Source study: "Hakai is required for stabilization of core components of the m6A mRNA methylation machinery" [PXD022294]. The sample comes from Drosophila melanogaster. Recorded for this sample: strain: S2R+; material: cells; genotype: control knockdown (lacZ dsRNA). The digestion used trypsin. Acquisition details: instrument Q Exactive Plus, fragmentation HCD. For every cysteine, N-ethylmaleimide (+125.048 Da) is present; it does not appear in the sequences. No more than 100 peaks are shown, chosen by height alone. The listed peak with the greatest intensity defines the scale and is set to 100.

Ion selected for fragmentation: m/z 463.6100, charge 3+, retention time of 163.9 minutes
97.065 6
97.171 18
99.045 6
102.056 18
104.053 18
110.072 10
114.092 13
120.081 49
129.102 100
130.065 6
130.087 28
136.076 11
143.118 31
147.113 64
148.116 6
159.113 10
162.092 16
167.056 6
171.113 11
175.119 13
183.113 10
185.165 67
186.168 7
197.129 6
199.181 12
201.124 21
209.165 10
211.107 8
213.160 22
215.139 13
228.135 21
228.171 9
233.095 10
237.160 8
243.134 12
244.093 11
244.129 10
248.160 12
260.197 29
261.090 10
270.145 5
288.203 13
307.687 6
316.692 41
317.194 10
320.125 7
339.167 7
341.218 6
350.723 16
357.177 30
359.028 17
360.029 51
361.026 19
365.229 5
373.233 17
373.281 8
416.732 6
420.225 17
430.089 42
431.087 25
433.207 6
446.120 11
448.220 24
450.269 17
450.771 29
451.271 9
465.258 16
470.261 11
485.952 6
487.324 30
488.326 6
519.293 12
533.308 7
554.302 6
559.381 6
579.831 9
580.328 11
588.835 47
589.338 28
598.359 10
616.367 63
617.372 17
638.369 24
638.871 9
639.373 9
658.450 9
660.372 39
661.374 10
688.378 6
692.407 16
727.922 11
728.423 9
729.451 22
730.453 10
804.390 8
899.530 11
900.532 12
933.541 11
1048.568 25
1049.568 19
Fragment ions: {"147.113": "y1 +K", "260.197": "y2 +I", "373.281": "y3 +L", "487.324": "y4 +N", "616.367": "y5 +E", "729.451": "y6 +L", "365.229": "y6(2+)", "933.541": "y8 +GF", "1048.568": "y9 +D", "588.835": "y10(2+) +K", "638.369": "y11(2+) +V", "213.160": "b2 +LV", "660.372": "b6", "129.102": "y1-H2O", "130.087": "y1-NH3", "598.359": "y5-H2O", "579.831": "y10-H2O(2+)", "580.328": "y10-NH3(2+)", "185.165": "a2", "320.125": "int(DGF)", "339.167": "int(LEN-H2O)", "341.218": "int(NLI)", "357.177": "int(LEN)", "433.207": "int(DGFL)", "448.220": "int(KDGF)", "470.261": "int(LENL)", "102.056": "immonium E", "120.081": "immonium F", "148.116": "y1+i", "186.168": "a2+i", "488.326": "y4+i", "589.338": "y10(2+)+i", "617.372": "y5+i", "638.871": "y11(2+)+i", "639.373": "y11(2+)+2i", "661.374": "b6+i", "730.453": "y6+i", "1049.568": "y9+i"}
Call: LVKDGFLENLIK
Estimated probability: 0.99
Runners-up: none in contention
Formula: C65H109N15O18 | Calculated mass: 1387.8075 Da | Mass error: +0.5 ppm | Share of listed intensity explained: 51% | Taxon: Drosophila melanogaster | Order not fixed by the main ion series: G5-F6